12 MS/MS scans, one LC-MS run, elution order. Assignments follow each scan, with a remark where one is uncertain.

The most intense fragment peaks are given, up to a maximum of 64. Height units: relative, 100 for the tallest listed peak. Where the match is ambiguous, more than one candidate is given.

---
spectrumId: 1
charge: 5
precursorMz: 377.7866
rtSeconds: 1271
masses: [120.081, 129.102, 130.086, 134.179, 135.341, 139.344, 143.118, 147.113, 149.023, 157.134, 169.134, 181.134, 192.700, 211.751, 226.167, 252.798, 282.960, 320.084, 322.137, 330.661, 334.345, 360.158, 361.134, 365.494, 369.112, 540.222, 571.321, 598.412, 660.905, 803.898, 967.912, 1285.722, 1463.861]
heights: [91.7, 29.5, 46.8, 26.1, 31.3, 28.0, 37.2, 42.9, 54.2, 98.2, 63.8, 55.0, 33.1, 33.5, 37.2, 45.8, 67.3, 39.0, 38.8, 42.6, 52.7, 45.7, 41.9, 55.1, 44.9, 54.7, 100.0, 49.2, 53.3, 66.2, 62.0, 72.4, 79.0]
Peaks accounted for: none made
Proposed peptide: no peptide assigned

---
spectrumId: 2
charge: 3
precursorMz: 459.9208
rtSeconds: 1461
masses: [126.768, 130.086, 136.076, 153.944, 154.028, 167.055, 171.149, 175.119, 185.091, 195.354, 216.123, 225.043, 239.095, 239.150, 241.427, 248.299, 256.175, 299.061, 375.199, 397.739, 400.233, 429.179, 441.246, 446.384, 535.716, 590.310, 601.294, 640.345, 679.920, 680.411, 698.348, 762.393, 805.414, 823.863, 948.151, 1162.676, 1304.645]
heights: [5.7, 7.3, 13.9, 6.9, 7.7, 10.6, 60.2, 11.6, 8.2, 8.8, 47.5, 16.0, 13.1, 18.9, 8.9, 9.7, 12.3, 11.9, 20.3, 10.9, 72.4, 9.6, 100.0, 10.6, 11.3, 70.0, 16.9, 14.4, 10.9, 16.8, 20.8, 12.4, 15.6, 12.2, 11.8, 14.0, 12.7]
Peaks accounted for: {"375.199": "y(3) +ERA", "601.294": "y(5) +PE", "698.348": "y(6) +P", "590.310": "y(10)²⁺", "680.411": "b(6)", "171.149": "a(2)"}
Proposed peptide: VVVRPEPPEERA
Match confidence: 85%
Molecular formula: C60H100N18O19; Share of listed intensity explained: 28%; Organism: Candidatus Thiodictyon

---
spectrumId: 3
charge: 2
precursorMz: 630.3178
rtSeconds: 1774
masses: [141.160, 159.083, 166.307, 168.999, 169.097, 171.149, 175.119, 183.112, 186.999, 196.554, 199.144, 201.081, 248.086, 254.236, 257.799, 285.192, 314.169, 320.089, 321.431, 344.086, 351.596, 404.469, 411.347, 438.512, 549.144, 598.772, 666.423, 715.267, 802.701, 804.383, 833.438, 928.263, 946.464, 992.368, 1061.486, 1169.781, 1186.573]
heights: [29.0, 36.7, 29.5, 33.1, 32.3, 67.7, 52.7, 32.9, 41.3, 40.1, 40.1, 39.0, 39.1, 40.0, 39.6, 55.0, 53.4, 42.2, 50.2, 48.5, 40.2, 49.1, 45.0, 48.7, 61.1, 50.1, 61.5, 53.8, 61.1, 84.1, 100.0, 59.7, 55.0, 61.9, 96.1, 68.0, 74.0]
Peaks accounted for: {"175.119": "y(1) +R", "804.383": "y(7)", "946.464": "y(9) +AA", "1061.486": "y(10) +D", "199.144": "b(2) +VV", "314.169": "b(3) +D", "171.149": "a(2)"}
Proposed peptide: VVDAANDADITR
Match confidence: 60%

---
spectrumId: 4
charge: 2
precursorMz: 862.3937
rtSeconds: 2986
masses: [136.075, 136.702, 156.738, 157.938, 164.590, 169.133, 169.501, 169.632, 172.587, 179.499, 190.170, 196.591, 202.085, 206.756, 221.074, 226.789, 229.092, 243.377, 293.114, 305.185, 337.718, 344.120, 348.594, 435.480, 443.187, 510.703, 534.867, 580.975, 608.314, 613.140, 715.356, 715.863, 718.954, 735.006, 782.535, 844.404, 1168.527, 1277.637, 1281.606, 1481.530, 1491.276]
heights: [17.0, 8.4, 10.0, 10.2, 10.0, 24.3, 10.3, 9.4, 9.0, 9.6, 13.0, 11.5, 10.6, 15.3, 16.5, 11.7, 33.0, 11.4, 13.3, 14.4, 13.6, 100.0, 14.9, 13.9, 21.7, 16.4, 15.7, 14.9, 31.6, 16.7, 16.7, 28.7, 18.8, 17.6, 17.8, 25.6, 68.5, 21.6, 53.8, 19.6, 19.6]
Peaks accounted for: {"608.314": "y(6)", "1168.527": "y(12)", "1281.606": "y(13) +L", "229.092": "b(2) +NN", "344.120": "b(3) +D", "443.187": "b(4) +V", "136.075": "imm Y"}
Proposed peptide: NNDVLGTADTDAAGYAR
Match confidence: 75%

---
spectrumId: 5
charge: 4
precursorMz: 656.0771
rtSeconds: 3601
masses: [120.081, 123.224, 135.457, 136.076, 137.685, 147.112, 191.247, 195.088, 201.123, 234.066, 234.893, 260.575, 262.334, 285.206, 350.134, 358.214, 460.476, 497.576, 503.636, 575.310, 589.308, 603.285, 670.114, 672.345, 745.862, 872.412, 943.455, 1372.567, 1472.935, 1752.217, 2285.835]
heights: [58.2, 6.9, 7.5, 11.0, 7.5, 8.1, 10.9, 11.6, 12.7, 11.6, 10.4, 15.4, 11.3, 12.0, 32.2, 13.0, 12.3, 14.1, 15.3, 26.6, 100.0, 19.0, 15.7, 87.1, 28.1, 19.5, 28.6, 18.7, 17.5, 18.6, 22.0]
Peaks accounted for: {"147.112": "y(1) +K", "872.412": "y(8)", "943.455": "y(9) +A", "195.088": "b(2) +HG", "589.308": "b(11)²⁺", "201.123": "y(2)-NH3", "672.345": "b(13)-H2O²⁺", "745.862": "b(14)-H2O²⁺", "120.081": "imm F", "136.076": "imm Y"}
Proposed peptide: HGVVIVGHTNYPSM[Oxidation]VAADASAFYAK
Match confidence: 60%

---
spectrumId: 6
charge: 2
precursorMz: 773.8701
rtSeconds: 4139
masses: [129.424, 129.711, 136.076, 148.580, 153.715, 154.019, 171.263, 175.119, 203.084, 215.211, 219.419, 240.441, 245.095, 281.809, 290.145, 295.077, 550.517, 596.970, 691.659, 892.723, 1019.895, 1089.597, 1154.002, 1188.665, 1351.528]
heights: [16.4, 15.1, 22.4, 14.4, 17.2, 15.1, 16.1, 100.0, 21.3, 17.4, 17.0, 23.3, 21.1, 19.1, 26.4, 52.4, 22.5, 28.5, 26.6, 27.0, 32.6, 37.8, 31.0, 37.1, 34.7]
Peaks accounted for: none made
Proposed peptide: no peptide assigned

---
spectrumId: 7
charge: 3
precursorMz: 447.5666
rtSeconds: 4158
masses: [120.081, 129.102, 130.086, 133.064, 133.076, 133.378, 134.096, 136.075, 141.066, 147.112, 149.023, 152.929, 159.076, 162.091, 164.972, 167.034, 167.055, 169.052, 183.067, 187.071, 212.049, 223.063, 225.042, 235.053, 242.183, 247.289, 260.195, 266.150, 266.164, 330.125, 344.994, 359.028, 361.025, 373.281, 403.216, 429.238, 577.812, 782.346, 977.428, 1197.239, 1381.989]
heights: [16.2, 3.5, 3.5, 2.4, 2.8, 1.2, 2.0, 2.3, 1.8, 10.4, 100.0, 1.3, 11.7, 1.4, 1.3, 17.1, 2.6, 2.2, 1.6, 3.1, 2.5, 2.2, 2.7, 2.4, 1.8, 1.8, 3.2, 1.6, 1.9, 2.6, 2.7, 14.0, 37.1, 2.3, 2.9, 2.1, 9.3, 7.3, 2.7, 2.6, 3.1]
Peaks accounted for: {"147.112": "y(1) +K", "260.195": "y(2) +L", "373.281": "y(3) +L", "577.812": "y(9)²⁺", "187.071": "b(2) +DA", "129.102": "y(1)-H2O", "130.086": "y(1)-NH3", "242.183": "y(2)-H2O", "159.076": "a(2)", "120.081": "imm F", "136.075": "imm Y"}
Proposed peptide: DAYRDAFELLK
Match confidence: 85%
Molecular formula: C61H93N15O19; Share of listed intensity explained: 23%; Organism: Candidatus Thiodictyon

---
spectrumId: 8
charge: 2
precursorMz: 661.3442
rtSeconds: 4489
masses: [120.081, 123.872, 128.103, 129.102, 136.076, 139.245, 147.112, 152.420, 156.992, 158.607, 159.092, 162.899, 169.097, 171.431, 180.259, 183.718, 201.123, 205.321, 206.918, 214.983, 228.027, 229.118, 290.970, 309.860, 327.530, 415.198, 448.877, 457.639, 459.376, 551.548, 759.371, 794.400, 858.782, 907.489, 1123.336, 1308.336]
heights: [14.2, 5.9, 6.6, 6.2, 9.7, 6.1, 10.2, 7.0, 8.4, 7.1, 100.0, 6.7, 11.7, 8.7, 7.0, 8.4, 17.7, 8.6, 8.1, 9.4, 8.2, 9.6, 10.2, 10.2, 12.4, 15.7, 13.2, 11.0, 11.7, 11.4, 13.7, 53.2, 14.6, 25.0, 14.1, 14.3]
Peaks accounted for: {"147.112": "y(1) +K", "794.400": "y(6)", "907.489": "y(7) +L", "229.118": "b(2) +LD", "415.198": "b(3) +W", "129.102": "y(1)-H2O", "201.123": "a(2)", "136.076": "imm Y", "159.092": "imm W"}
Proposed peptide: LDWLNQEYLK
Match confidence: 75%

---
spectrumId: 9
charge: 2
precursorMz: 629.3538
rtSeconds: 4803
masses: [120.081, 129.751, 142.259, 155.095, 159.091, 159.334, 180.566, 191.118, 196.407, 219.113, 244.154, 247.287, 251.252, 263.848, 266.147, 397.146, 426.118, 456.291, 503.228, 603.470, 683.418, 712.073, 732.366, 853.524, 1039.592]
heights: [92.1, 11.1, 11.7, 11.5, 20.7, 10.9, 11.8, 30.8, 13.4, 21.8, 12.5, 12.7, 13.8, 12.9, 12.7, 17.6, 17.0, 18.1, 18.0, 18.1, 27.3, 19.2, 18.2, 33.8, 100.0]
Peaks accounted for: {"456.291": "y(4)", "683.418": "y(6) +LN", "853.524": "y(8) +GL", "1039.592": "y(10) +AD", "219.113": "b(2) +AF", "191.118": "a(2)", "120.081": "imm F"}
Proposed peptide: AFADGLLNPLAR
Match confidence: 75%

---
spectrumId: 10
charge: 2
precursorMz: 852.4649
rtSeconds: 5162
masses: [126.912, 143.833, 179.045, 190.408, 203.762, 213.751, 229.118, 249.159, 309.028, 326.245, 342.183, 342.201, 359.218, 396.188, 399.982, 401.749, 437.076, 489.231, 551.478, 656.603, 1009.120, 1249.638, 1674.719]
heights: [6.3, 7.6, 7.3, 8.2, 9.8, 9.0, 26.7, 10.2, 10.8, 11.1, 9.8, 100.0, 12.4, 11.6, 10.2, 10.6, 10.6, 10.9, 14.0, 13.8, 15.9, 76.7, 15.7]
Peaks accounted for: {"1249.638": "y(13)", "229.118": "b(2) +LD", "342.201": "b(3) +L"}
Proposed peptide: LDLLPGATAADLTAAYK
Match confidence: 60%

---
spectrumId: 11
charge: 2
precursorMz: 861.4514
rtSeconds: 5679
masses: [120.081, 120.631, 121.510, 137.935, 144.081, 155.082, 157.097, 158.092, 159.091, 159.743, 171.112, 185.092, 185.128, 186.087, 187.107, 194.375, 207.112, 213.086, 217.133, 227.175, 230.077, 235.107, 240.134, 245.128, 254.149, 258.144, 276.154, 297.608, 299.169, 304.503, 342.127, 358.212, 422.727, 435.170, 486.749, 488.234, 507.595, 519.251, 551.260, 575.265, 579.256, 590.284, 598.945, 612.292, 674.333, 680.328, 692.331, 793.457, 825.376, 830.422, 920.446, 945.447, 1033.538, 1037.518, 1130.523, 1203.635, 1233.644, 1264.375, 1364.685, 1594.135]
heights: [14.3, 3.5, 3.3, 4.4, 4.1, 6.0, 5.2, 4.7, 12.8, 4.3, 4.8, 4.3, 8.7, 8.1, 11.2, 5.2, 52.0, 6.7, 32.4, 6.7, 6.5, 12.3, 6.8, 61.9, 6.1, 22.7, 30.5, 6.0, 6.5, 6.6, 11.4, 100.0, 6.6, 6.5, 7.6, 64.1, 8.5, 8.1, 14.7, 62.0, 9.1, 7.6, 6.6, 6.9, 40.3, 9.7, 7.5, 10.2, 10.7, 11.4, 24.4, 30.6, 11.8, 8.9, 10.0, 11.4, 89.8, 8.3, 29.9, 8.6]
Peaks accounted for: none made
Proposed peptide: none found

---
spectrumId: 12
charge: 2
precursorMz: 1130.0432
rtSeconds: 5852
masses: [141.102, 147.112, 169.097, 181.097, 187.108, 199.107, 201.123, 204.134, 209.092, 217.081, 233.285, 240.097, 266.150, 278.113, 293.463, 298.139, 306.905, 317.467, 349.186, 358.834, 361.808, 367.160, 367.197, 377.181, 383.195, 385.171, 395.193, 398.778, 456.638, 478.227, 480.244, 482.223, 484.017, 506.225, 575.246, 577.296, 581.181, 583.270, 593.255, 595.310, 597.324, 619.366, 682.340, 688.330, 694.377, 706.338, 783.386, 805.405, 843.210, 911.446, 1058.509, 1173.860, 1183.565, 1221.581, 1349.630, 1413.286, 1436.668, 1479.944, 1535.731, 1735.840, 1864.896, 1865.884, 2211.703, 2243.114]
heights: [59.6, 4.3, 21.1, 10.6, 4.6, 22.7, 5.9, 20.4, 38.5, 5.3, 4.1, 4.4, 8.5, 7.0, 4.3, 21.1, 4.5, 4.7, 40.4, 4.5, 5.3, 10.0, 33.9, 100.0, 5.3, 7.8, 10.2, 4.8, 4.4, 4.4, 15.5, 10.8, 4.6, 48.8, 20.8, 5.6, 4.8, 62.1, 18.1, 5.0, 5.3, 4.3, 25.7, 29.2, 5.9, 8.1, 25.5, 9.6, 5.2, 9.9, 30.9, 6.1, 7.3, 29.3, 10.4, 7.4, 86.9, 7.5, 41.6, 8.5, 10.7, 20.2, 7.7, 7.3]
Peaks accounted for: none made
Proposed peptide: unassigned

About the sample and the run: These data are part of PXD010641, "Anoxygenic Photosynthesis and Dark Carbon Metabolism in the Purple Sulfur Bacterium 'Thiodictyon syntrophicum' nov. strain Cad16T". This sample is of Candidatus Thiodictyon syntrophicum str. Cad16 origin. Cell pellets lysed in sodium deoxycholate, sonicated, digested with iST kit; nanoLC C18 column, Q Exactive DDA, label-free quantification with MaxQuant. Sample conditions: strain: Cad16T; genome: GCA_002813775.1; material: cells from in situ dialysis bag culture; medium: autotrophic Pfennig's medium II; setting: Lake Cadagno chemocline, in situ. Enzyme used for proteolysis: trypsin. Measured on Q Exactive (HCD).